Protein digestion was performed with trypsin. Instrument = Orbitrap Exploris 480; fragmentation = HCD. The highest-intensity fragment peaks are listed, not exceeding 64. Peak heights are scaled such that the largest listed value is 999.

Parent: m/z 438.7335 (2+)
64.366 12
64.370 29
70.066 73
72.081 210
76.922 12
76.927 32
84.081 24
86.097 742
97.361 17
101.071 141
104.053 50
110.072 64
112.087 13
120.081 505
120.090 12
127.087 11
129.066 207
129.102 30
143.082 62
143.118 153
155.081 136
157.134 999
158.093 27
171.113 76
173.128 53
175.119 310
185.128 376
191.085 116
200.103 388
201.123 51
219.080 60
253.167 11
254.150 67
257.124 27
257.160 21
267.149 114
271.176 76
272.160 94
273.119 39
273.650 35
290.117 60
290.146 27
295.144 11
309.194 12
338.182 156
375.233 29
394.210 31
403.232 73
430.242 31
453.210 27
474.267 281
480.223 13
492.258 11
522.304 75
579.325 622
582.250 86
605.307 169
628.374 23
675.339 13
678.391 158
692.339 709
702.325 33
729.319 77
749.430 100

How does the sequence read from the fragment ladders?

At charge 2+, a precursor m/z of 438.7335 gives a neutral mass of 875.452 Da.

Series: y; read from: C-terminus; start: water plus a proton (19.018):
y1 175.119: +156.101 = R
y2 290.146: +115.027 = D
y3 403.232: +113.086 = L/I
y4 474.267: +71.035 = A
y5 605.307: +131.040 = M
y6 692.339: +87.032 = S
Whole peptide (MH+) minus the last y ion: 184.12 = a gap that fits A + L/I (order open)

For the b series, read from the N-terminus and start from a proton (1.007):
b2 185.128: +184.121 = a gap that fits A + L/I (order open)
b3 272.160: +87.032 = S

Partial sequence: <gap 184.121>SMALDR. Each L may be isoleucine.

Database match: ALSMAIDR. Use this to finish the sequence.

Gap 184.121 -> AL (184.121)
Whole peptide: calculated 875.453 Da, measured 875.452.

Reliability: near certain, 99%
Peaks accounted for:
y1	175.119
y2	290.146
y3	403.232
y4	474.267
y5	605.307
y6	692.339
b2	185.128
b3	272.160
y1-NH3	158.093
y2-NH3	273.119
y7-H2O^2	394.210
b3-H2O	254.150
a2	157.134
int LS-CO	173.128
int SM-CO	191.085
int LS	201.123
int SM	219.080
int SMA	290.117
imm L/I	86.097
imm M	104.053
imm R-NH3	112.087